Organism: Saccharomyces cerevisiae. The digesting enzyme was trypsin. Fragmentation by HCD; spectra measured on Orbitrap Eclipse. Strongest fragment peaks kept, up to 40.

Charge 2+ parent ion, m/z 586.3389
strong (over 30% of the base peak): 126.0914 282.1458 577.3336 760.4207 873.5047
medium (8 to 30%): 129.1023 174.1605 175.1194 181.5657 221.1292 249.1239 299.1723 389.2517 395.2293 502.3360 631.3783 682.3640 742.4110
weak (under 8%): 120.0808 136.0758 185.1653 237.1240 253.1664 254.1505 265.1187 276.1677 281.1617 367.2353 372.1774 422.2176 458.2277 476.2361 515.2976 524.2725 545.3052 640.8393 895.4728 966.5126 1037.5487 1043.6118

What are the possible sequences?
#1 QK(+42.01)IEEILTR | confident, 99%

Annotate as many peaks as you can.
ion	m/z
K(ac)-NH3 immonium	126.09
y(1)	175.12
y(2)	276.17
b(2)-H2O	281.16
b(2)-NH3	282.15
b(2)	299.17
int IEE	372.18
y(3)	389.25
b(3)-NH3	395.23
y(4)	502.34
b(4)-NH3	524.27
precursor-H2O(2+)	577.33
y(5)	631.38
y(6)-H2O	742.41
y(6)	760.42
y(7)	873.50
y(8)	1043.61

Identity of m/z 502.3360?
m/z 502.3360 corresponds to y(4), i.e. the last 4 residues (ILTR), charge 1+.